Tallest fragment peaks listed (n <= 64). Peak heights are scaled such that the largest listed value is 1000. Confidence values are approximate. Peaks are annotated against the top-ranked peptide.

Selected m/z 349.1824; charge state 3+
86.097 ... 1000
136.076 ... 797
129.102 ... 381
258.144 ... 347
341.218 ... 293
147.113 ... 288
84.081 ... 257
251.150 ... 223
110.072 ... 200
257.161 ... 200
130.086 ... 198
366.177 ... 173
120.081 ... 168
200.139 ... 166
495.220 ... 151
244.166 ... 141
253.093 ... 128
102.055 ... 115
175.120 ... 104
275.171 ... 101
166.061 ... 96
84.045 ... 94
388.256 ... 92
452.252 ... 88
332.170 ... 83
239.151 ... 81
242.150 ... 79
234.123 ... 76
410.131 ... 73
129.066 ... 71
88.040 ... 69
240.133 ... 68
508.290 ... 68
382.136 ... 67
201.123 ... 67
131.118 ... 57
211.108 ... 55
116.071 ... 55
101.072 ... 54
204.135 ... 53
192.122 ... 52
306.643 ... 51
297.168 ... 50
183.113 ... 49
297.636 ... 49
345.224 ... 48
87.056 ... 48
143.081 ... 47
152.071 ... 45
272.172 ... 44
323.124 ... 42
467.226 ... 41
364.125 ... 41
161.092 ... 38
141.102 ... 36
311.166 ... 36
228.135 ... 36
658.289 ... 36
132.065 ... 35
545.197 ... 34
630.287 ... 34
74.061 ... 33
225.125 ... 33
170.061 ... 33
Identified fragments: {"147.11": "y1", "74.06": "y1++", "275.17": "y2", "388.26": "y3", "251.15": "b2", "366.18": "b3", "495.22": "b4", "658.29": "b5", "129.10": "y1-H2O", "130.09": "y1-NH3", "257.16": "y2-H2O", "258.14": "y2-NH3", "332.17": "y5-NH3++", "467.23": "a4", "630.29": "a5", "242.15": "internal IQ", "253.09": "internal HD", "364.13": "internal HDE-H2O", "382.14": "internal HDE", "545.20": "internal HDEY", "84.05": "E-H2O immonium", "84.08": "K-NH3 immonium", "86.10": "L/I immonium", "88.04": "D immonium", "101.07": "Q immonium", "102.06": "E immonium", "110.07": "H immonium", "136.08": "Y immonium"}
Shortlist:
1. IHDEYIQK: high
Modified residues: none
Calculated monoisotopic mass: 1044.5240 Da
Explained intensity: 68%
Bonds covered: 6 of 7
Organism: Caenorhabditis elegans
Measured neutral mass: 1044.525 Da
Order taken from the database: I1-H2

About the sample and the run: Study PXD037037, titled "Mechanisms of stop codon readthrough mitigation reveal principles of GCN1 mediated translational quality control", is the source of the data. The study covers Caenorhabditis elegans and Homo sapiens. Proteolytic enzyme: trypsin. Run on Q Exactive HF, fragmented with HCD.